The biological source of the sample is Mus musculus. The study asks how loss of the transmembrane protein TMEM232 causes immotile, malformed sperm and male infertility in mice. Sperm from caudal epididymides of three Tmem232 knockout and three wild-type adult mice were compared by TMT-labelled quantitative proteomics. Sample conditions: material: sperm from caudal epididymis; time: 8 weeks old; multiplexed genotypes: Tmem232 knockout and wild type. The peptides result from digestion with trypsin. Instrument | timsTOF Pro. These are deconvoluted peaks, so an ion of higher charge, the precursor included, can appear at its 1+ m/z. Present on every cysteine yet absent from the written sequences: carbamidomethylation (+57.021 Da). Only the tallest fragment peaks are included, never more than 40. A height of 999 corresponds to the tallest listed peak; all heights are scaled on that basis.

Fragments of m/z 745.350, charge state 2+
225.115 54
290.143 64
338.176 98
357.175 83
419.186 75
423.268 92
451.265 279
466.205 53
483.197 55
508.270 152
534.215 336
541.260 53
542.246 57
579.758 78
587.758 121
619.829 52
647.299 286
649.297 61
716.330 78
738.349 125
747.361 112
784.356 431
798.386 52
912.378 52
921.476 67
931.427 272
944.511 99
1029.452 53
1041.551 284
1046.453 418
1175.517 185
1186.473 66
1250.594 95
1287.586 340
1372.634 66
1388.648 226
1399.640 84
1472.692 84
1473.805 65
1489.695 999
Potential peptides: {"TTLQDFHLDEDR": 0.99}
Modifications: none; Chemical formula: C63H96N18O24; Matched intensity: 60%; Bonds covered: 10 of 11; Protein's organism: Mus musculus; Neutral mass: 1488.685 Da; Residues the ladder does not order: D11-R12
Interpreted peaks:
* 290.143 = y2
* 419.186 = y3
* 534.215 = y4
* 647.299 = y5
* 784.356 = y6
* 931.427 = y7
* 1046.453 = y8
* 587.758 = y9^2
* 1287.586 = y10
* 1388.648 = y11
* 541.260 = b5-H2O
* 542.246 = b5-NH3
* 1489.695 = precursor
* 357.175 = int(LQD)